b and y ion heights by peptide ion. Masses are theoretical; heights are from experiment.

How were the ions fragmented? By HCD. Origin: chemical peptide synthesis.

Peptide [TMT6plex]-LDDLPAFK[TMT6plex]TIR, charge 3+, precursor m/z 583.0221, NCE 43
(175.12 0.580) [y1] (288.20 0.060) [y2] (343.25 0.110) [b1] (373.76 0.010) [y4++] (389.25 0.050) [y3]
(447.29 0.020) [y5++] (458.28 0.240) [b2] (482.81 0.010) [y6++] (531.34 0.260) [y7++] (573.31 1.000) [b3]
(587.88 0.290) [y8++] (645.39 0.060) [y9++] (679.91 0.070) [b8++] (686.39 0.310) [b4] (702.91 0.040) [y10++]
(730.43 0.050) [b9++] (746.51 0.030) [y4] (783.45 0.030) [b5] (786.97 0.050) [b10++] (854.48 0.070) [b6]
(893.58 0.020) [y5] (964.61 0.030) [y6] (1061.67 0.140) [y7] (1174.75 0.020) [y8] (1289.78 0.010) [y9]
(1404.80 0.010) [y10]

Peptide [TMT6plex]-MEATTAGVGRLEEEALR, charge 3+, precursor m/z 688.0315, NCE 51
(175.12 1.000) [y1] (288.20 0.080) [y2] (359.24 0.230) [y3] (361.21 0.490) [b1] (430.23 0.010) [y7++]
(488.28 0.140) [y4] (490.25 0.700) [b2] (561.29 0.410) [b3] (602.32 0.030) [b10++] (617.33 0.110) [y5]
(662.34 0.230) [b4] (723.38 0.030) [b12++] (746.37 0.120) [y6] (763.39 0.140) [b5] (787.91 0.020) [b13++]
(834.42 0.080) [b6] (852.43 0.020) [b14++] (859.45 0.080) [y7] (891.44 0.130) [b7] (990.51 0.020) [b8]
(1072.57 0.010) [y9]

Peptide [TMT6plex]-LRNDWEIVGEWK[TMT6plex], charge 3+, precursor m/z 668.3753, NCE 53
(250.18 0.180) [b2++] (307.20 0.100) [b3++] (343.25 0.220) [b1] (364.72 1.000) [b4++] (376.28 0.460) [y1]
(457.76 0.040) [b5++] (499.36 0.040) [b2] (522.28 0.100) [b6++] (545.31 0.010) [y7++] (562.36 0.110) [y2]
(613.40 0.050) [b3] (691.40 0.010) [y3] (728.43 0.190) [b4] (748.42 0.040) [y4] (914.50 0.030) [b5]
(1043.55 0.040) [b6]

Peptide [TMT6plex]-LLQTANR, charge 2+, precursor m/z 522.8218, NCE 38
(175.12 1.000) [y1] (289.16 0.060) [y2] (343.25 0.720) [b1] (360.20 0.130) [y3] (456.34 0.590) [b2]
(461.25 0.170) [y4] (584.40 0.690) [b3] (589.31 0.260) [y5] (685.44 0.560) [b4] (702.39 0.670) [y6]
(756.48 0.360) [b5] (870.52 0.350) [b6]

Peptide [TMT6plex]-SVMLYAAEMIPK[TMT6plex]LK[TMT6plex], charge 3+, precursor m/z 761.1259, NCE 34
(317.20 0.090) [b1] (376.28 0.170) [y1] (416.27 0.110) [b2] (472.34 1.000) [y4++] (489.36 0.080) [y2]
(528.88 0.220) [y5++] (547.31 0.130) [b3] (594.40 0.180) [y6++] (658.92 0.090) [y7++] (660.40 0.230) [b4]
(694.44 0.090) [y8++] (729.96 0.130) [y9++] (811.49 0.130) [y10++] (823.46 0.190) [b5] (846.62 0.030) [y3]
(868.03 0.070) [y11++] (894.50 0.150) [b6] (897.01 0.050) [b12++] (933.55 0.070) [y12++] (943.67 0.730) [y4]
(953.55 0.050) [b13++] (965.53 0.080) [b7] (983.09 0.040) [y13++] (1056.75 0.050) [y5] (1094.58 0.200) [b8]
(1187.80 0.030) [y6] (1225.62 0.120) [b9] (1316.84 0.020) [y7] (1338.70 0.050) [b10]

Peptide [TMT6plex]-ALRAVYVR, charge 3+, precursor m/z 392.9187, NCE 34
(175.12 1.000) [y1] (219.13 0.040) [y3++] (268.66 0.030) [y4++] (274.19 0.220) [y2] (285.70 0.520) [b3++]
(301.21 0.380) [b1] (321.22 0.100) [b4++] (370.75 0.420) [b5++] (382.23 0.050) [y6++] (414.29 0.360) [b2]
(437.25 0.890) [y3] (452.28 0.990) [b6++] (501.82 0.340) [b7++] (536.32 0.310) [y4] (607.36 0.380) [y5]
(740.50 0.020) [b5] (903.56 0.050) [b6]

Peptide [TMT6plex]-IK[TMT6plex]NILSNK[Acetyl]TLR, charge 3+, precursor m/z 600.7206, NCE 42
(175.12 1.000) [y1] (288.20 0.150) [y2] (343.25 0.430) [b1] (350.76 0.320) [b2++] (389.25 0.130) [y3]
(407.78 0.980) [b3++] (464.32 0.610) [b4++] (520.87 0.390) [b5++] (559.36 0.150) [y4] (564.38 0.180) [b6++]
(621.40 0.520) [b7++] (673.40 0.170) [y5] (706.46 0.260) [b8++] (729.45 0.450) [y10++] (760.43 0.710) [y6]
(813.52 0.110) [b10++] (873.52 0.530) [y7] (986.60 0.100) [y8] (1100.64 0.150) [y9]

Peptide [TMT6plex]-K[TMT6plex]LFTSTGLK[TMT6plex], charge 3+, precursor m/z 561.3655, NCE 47
(294.22 0.800) [b1++] (350.76 0.560) [b2++] (376.28 1.000) [y1] (424.29 0.440) [b3++] (474.82 0.270) [b4++]
(489.36 0.240) [y2] (518.33 0.270) [b5++] (546.38 0.610) [y3] (568.86 0.150) [b6++] (587.43 0.490) [b1]
(597.37 0.210) [b7++] (647.43 0.310) [y4] (700.51 0.130) [b2] (734.46 0.280) [y5] (835.51 0.190) [y6]
(847.58 0.090) [b3] (948.63 0.050) [b4] (982.58 0.130) [y7] (1035.66 0.040) [b5] (1095.66 0.080) [y8]
(1193.73 0.040) [b7]

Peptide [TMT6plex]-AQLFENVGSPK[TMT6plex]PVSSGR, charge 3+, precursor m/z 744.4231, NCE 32
(175.12 0.306) [y1] (232.14 0.061) [y2] (301.21 0.408) [b1] (319.17 0.061) [y3] (406.20 0.143) [y4]
(429.27 0.510) [b2] (480.30 0.041) [y7++] (505.27 0.041) [y5] (528.82 1.000) [y8++] (542.35 0.714) [b3]
(572.34 0.388) [y9++] (600.85 0.571) [y10++] (602.33 0.653) [y6] (650.38 0.204) [y11++] (689.42 0.490) [b4]
(707.40 0.510) [y12++] (771.93 0.204) [y13++] (815.47 0.857) [b11++] (818.46 0.633) [b5] (845.46 0.428) [y14++]
(902.00 0.388) [y15++] (913.53 0.163) [b13++] (932.50 0.714) [b6] (957.05 0.143) [b14++] (959.58 0.041) [y7]
(966.03 0.490) [y16++] (1000.56 0.082) [b15++] (1029.08 0.531) [b16++] (1031.57 0.265) [b7] (1056.64 0.551) [y8]
(1088.59 0.224) [b8] (1143.67 0.143) [y9] (1175.63 0.224) [b9] (1200.69 0.490) [y10] (1299.76 0.061) [y11]
(1413.80 0.102) [y12] (1542.84 0.061) [y13] (1689.91 0.061) [y14]

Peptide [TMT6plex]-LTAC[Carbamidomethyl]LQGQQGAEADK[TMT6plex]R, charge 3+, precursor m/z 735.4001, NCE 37
(175.12 0.390) [y1] (266.69 1.000) [y2++] (324.21 0.040) [y3++] (343.25 0.300) [b1] (359.72 0.100) [y4++]
(424.25 0.030) [y5++] (444.30 0.180) [b2] (459.76 0.020) [y6++] (488.27 0.060) [y7++] (515.34 0.360) [b3]
(532.38 0.480) [y2] (552.30 0.070) [y8++] (644.84 0.120) [y10++] (675.37 0.640) [b4] (708.87 0.040) [y11++]
(718.44 0.090) [y4] (765.42 0.050) [y12++] (788.45 0.280) [b5] (845.43 0.060) [y13++] (847.48 0.070) [y5]
(880.95 0.070) [y14++] (916.51 0.250) [b6] (918.52 0.080) [y6] (931.47 0.170) [y15++] (973.53 0.130) [b7]
(975.54 0.240) [y7] (1101.59 0.090) [b8] (1103.60 0.090) [y8] (1229.65 0.030) [b9] (1231.66 0.040) [y9]
(1288.68 0.150) [y10] (1416.74 0.040) [y11] (1486.75 0.020) [b12] (1529.82 0.030) [y12] (1672.82 0.050) [b14]
(1689.85 0.020) [y13]

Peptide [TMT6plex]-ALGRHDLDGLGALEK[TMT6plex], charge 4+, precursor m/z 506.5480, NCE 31
(309.70 0.080) [y3++] (369.88 0.010) [b8+++] (376.28 0.420) [y1] (388.88 0.040) [b9+++] (426.58 0.020) [b10+++]
(440.25 0.040) [b6++] (445.58 0.080) [b11+++] (469.26 0.010) [b12+++] (496.80 0.010) [b7++] (505.32 0.770) [y2]
(554.31 0.130) [b8++] (582.82 0.300) [b9++] (618.40 0.170) [y3] (630.36 0.010) [y10++] (639.36 0.130) [b10++]
(667.87 0.950) [b11++] (703.39 1.000) [b12++] (746.46 0.030) [y5] (759.93 0.100) [b13++]

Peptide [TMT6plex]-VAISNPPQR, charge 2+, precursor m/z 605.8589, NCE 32
(175.12 0.380) [y1] (329.24 0.580) [b1] (400.28 0.350) [b2] (497.28 0.520) [y4] (513.36 0.290) [b3]
(600.39 0.260) [b4] (611.33 0.080) [y5] (698.36 0.290) [y6] (714.43 1.000) [b5] (811.44 0.250) [y7]
(882.48 0.810) [y8] (1036.60 0.140) [b8]

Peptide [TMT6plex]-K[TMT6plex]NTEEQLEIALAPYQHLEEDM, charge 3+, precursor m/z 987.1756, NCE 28
(265.09 0.020) [y2] (466.28 0.040) [b4++] (530.81 0.070) [b5++] (581.25 0.030) [y9++] (594.83 0.170) [b6++]
(651.38 0.200) [b7++] (715.90 0.670) [b8++] (772.44 0.620) [b9++] (773.31 0.100) [y6] (807.96 1.000) [b10++]
(864.50 0.560) [b11++] (900.02 0.510) [b12++] (901.37 0.020) [y7] (931.56 0.010) [b4] (1064.44 0.020) [y8]
(1094.11 0.040) [b15++] (1161.49 0.330) [y9] (1232.53 0.140) [y10] (1301.75 0.010) [b7] (1345.61 0.070) [y11]
(1416.65 0.060) [y12] (1430.79 0.010) [b8] (1529.73 0.020) [y13] (1543.87 0.010) [b9]